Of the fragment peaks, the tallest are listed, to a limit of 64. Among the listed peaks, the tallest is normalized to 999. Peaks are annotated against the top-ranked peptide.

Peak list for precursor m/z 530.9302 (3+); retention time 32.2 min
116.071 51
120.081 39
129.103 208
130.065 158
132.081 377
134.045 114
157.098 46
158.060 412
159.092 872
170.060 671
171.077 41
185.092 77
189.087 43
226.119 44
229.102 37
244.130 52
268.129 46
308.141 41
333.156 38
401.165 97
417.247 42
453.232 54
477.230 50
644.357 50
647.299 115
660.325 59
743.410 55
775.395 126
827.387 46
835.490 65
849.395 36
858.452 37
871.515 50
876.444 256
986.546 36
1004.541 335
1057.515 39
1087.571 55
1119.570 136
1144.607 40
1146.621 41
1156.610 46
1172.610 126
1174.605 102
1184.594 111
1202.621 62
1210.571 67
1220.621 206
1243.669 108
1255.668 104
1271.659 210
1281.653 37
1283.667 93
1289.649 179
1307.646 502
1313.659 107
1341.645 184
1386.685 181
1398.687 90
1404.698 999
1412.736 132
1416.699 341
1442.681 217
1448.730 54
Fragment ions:
* 134.045 = y1
* 157.098 = internal PS-CO
* 159.092 = immonium W
* 171.077 = internal ST-H2O
* 185.092 = internal PS
* 189.087 = internal ST
* 244.130 = internal DK
* 401.165 = internal PSTD
* 647.299 = y5
* 775.395 = y6
* 876.444 = y7
* 1004.541 = y8
* 1119.570 = y9
* 1220.621 = y10
* 1289.649 = y11-H2O
* 1307.646 = y11
* 1341.645 = b11-NH3
* 1386.685 = y12-H2O
* 1404.698 = y12
Candidate: WPSTDKTKREEVD
Chance of being right: 0.99
Mods: none
Elemental formula: C68H107N19O25
Calculated mass: 1589.7686 Da
Bonds covered: 9 of 12
Neutral mass: 1589.769 Da
Residues the ladder does not order: R9-V12

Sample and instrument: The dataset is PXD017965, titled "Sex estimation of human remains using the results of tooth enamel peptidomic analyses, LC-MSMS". Taxon: Homo sapiens. The study tests whether LC-MS/MS peptidomics of tooth enamel can estimate the sex of human remains by detecting X- and Y-chromosome amelogenin peptides. Teeth from 23 individuals of different archaeological age, preservation state and tooth generation (deciduous and permanent) were acid-etched and analysed. Two teeth were etched three times in succession; the others were etched once. Enamel etched with 1.5 M HCl (three 4-min or one 10-min incubation), dried, desalted on SDB-XC StageTips; nanoLC on 50 cm C18 column, Q Exactive Plus, data-dependent HCD MS/MS. The sample: material: tooth enamel (archaeological remains). The peptides were measured without protease digestion.